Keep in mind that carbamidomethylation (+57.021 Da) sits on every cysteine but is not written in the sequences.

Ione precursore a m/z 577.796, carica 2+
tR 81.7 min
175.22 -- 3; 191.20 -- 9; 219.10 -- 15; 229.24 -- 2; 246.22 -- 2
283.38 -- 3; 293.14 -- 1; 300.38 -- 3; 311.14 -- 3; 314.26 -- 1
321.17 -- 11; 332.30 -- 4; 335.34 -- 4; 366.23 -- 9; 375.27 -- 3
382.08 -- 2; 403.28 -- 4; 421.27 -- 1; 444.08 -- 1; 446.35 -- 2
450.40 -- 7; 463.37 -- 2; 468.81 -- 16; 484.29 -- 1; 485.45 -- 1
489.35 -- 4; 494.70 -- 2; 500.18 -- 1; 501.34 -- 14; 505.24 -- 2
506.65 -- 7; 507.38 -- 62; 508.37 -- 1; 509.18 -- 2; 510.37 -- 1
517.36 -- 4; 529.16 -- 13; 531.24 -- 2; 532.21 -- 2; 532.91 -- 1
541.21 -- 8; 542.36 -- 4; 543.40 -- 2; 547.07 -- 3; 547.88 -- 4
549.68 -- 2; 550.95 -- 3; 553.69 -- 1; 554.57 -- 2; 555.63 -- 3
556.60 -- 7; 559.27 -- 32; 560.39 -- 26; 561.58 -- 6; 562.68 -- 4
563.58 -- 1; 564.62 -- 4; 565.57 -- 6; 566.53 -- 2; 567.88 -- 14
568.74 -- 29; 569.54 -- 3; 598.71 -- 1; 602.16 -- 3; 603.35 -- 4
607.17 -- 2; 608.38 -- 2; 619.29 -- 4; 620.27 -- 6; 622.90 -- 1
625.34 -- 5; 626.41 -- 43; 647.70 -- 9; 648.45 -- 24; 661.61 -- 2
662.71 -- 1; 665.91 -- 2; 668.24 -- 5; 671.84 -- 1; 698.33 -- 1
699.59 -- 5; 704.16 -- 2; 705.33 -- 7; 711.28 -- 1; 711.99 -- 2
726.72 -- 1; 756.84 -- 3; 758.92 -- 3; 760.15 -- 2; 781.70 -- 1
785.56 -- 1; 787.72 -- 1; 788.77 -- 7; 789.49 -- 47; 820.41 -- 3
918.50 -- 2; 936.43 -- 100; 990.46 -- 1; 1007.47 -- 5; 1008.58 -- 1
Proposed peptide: FAFYLGDTSK[Label:13C(6)]
ID confidence: fairly confident
Modified residues: a heavy SILAC label on K10
Chemical formula: C49[13C]6H77N11O16
Calculated monoisotopic mass: 1153.5751 Da
Share of listed intensity explained: 42%
Bond coverage: 4 of 9
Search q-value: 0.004
Protein match: Saccharopepsin (PEP4, P07267)
Location: 228-237
Protein's organism: Saccharomyces cerevisiae
Precursor neutral mass: 1153.577 Da
Stretches of unproven order: L5-K10
Fragment matches:
| m/z | ion |
|---|---|
| 191.20 | a2 |
| 219.10 | b2 |
| 366.23 | b3 |
| 468.81 | y8^2+ |
| 501.34 | a4 |
| 529.16 | b4 |
| 568.74 | precursor-H2O^2+ |
| 626.41 | y6 |
| 789.49 | y7 |
| 936.43 | y8 |
| 1007.47 | y9 |
| 1008.58 | y9 isotope |

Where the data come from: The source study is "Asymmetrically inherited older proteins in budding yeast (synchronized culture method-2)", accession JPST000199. The biological material was derived from Saccharomyces cerevisiae. Sample conditions: run type: fraction series; material: mother cells; time: one synchronized cell cycle from virgin G1 cells; fraction: 9. Protease used: trypsin. The mass spectrometer used for acquisition was LTQ Orbitrap. Low-resolution MS/MS; allow 0.5 m/z on fragment masses.